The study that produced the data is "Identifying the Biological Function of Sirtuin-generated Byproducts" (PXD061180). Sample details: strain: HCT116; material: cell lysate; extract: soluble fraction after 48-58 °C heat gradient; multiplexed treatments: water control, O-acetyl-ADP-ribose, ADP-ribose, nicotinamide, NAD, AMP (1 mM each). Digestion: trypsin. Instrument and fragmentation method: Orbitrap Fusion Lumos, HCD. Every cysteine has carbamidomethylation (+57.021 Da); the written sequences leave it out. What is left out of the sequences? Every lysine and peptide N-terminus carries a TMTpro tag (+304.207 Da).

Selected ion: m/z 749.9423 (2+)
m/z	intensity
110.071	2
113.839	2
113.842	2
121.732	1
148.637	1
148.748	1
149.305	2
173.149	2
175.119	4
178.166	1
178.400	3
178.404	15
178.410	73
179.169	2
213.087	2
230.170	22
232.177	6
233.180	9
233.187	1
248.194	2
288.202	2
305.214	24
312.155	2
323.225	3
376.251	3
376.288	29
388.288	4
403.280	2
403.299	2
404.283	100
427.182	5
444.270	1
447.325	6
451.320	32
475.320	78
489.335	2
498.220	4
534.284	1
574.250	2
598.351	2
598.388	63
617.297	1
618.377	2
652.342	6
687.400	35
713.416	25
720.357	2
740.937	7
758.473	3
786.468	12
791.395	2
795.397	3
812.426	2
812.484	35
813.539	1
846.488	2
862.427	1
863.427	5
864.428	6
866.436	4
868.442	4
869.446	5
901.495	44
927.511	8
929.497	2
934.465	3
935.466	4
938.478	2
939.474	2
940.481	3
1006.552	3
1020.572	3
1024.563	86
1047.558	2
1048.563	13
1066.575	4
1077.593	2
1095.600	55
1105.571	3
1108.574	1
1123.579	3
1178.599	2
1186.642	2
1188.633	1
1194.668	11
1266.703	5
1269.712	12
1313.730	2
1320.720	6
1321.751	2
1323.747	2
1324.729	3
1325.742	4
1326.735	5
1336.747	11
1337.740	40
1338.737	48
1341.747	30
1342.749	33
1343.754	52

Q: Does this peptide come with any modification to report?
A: No.

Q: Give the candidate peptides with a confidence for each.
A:
* VAPDVDFK (prob. 0.99)

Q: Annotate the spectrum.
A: 404.28 (b1+), 1024.56 (y6+), 475.32 (b2+), 598.39 (y2+), 1095.60 (y7+), 901.50 (b6+), 812.48 (y4+), 687.40 (b4+), 451.32 (y1+), 376.29 (a1+), 713.42 (y3+), 305.21 (tag ion), 1048.56 (b7+), 786.47 (b5+), 927.51 (y5+), 740.94 (precursor-H2O++), 447.33 (a2+), 427.18 (int. PDVD), 758.47 (a5+), 1020.57 (a7+), 1006.55 (y6-H2O+), 213.09 (int. PD), 574.25 (int. PDVDF), 1077.59 (y7-H2O+), 312.16 (int. PDV)
Likely co-fragmented peptide: ALELDSNLYR (2+, m/z 749.42): 175.12 (y1+), 489.34 (b2+), 618.38 (b3+), 652.34 (y5+), 846.49 (b5+), 1047.56 (b7+)